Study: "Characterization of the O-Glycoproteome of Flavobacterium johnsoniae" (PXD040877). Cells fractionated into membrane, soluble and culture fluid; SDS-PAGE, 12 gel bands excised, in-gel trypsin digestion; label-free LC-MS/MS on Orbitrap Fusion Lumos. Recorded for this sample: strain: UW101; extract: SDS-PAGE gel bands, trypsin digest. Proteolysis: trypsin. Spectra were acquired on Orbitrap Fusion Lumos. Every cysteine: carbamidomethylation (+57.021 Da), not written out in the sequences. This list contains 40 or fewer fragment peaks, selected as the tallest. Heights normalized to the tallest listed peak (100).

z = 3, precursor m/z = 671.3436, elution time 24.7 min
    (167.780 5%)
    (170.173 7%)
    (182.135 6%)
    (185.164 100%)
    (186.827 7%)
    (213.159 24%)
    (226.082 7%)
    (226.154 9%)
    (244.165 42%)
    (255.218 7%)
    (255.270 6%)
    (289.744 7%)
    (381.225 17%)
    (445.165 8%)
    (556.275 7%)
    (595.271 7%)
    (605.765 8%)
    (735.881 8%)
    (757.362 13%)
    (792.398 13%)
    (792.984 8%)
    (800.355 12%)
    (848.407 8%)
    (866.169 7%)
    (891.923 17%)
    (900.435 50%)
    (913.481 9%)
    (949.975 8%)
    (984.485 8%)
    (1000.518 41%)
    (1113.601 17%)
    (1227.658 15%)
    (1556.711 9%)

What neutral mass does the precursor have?
Neutral mass = 3 × (m/z − 1.00728) = 2011.009 Da.

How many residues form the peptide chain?
The peptide is 17 residues long.

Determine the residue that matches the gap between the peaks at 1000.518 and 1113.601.
The gap amounts to 113.083; the matching residue is leucine or isoleucine (L/I) at residue mass 113.084.

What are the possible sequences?
* IVSENNQNISEKFQHPK [99%]

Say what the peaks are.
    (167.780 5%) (n/a)
    (170.173 7%) (n/a)
    (182.135 6%) (n/a)
    (185.164 100%) (a2)
    (186.827 7%) (n/a)
    (213.159 24%) (b2)
    (226.082 7%) (n/a)
    (226.154 9%) (y2-H2O)
    (244.165 42%) (y2)
    (255.218 7%) (n/a)
    (255.270 6%) (n/a)
    (289.744 7%) (n/a)
    (381.225 17%) (y3)
    (445.165 8%) (int SENN)
    (556.275 7%) (n/a)
    (595.271 7%) (n/a)
    (605.765 8%) (n/a)
    (735.881 8%) (n/a)
    (757.362 13%) (n/a)
    (792.398 13%) (y13++)
    (792.984 8%) (n/a)
    (800.355 12%) (n/a)
    (848.407 8%) (y14-NH3++)
    (866.169 7%) (n/a)
    (891.923 17%) (y15-NH3++)
    (900.435 50%) (y15++)
    (913.481 9%) (y7)
    (949.975 8%) (y16++)
    (984.485 8%) (n/a)
    (1000.518 41%) (y8)
    (1113.601 17%) (y9)
    (1227.658 15%) (n/a)
    (1556.711 9%) (n/a)

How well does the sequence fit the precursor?
From the calculated m/z, 671.3447, an error of -1.7 ppm follows.

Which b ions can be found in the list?
b2.

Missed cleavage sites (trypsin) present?
1 found, after K12.